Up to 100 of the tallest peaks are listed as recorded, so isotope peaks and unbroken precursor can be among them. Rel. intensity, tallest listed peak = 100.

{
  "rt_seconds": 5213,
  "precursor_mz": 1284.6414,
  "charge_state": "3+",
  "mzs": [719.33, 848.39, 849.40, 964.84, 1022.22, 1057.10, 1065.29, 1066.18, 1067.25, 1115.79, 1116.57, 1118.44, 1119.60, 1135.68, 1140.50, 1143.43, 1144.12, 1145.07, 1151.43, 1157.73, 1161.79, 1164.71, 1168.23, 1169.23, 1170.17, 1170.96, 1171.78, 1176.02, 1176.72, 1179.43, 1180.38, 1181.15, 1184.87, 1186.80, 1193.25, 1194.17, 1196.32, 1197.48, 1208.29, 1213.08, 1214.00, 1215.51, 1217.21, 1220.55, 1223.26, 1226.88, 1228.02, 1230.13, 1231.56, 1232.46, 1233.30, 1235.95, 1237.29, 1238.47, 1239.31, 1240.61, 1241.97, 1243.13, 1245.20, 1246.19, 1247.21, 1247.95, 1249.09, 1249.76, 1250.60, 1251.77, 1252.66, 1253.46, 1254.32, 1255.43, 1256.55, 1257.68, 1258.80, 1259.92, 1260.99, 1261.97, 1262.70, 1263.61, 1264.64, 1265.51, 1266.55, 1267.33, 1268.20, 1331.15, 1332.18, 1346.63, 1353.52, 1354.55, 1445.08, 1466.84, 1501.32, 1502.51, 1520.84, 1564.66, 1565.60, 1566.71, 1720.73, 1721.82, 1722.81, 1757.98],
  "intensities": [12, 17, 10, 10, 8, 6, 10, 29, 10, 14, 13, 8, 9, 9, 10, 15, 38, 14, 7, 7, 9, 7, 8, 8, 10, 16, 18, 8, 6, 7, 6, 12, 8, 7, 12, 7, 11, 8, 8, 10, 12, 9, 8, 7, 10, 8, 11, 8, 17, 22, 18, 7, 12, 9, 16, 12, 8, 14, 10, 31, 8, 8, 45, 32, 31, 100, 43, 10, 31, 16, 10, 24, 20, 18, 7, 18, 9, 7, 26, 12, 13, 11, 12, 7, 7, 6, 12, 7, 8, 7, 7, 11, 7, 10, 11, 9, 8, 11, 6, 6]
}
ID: LC(cam)GFTEAAAQAAYLVGVSDPNSQAGQQGLVEPTQFAR (uncertain)
Precursor neutral mass: 3850.902 Da
Annotation: y6 (719.33), y7 (848.39), y18++ (964.84), y19++ (1022.22), y22++ (1143.43), y23++ (1193.25), y24++ (1249.76), y25++ (1331.15), b23++ (1176.02), y7 iso1 (849.40)

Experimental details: Digestion was done with trypsin. Peptide fragmentation: CID. Low-resolution MS/MS; allow 0.5 m/z on fragment masses.